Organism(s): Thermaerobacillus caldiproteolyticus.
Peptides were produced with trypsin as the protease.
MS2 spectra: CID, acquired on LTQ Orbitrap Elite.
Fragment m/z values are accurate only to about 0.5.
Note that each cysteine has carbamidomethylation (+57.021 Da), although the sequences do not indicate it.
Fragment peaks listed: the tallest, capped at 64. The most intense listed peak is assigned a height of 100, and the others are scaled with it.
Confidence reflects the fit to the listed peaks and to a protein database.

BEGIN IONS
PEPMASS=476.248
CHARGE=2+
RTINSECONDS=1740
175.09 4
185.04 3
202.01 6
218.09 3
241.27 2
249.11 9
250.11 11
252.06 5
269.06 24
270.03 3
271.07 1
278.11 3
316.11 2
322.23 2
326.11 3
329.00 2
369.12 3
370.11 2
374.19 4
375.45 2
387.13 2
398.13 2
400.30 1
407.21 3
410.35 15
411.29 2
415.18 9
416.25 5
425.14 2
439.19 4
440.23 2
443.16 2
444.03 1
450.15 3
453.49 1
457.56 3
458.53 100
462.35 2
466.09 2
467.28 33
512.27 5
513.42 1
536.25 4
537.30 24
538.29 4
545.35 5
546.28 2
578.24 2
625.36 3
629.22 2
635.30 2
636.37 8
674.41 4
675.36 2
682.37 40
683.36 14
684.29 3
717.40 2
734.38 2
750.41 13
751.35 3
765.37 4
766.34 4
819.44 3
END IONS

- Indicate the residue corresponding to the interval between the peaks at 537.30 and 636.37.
  A gap of 99.07 fits valine (V), residue mass 99.07.

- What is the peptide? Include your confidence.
  SNNVYGVAK [firm, 99%]

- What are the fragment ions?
  b2-NH3+ 185.04
b2+ 202.01
y2+ 218.09
y5++ 269.06
y4+ 374.19
b4-NH3+ 398.13
b4+ 415.18
parent-H2O++ 467.28
y5+ 537.30
y5+ 13C 538.29
b5+ 578.24
b6+ 635.30
y6+ 636.37
b7-NH3+ 717.40
b7+ 734.38
y7+ 750.41
y7+ 13C 751.35

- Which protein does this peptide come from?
  Penicillin-binding protein 1A (HNR31_001846, A0A7V9Z6S8), residues 199 to 207.

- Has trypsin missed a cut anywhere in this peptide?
  No.

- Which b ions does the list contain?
  b2, b4, b5, b6 and b7.

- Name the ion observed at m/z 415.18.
  It is b4+ at m/z 415.18: the first 4 residues (SNNV), charge 1+.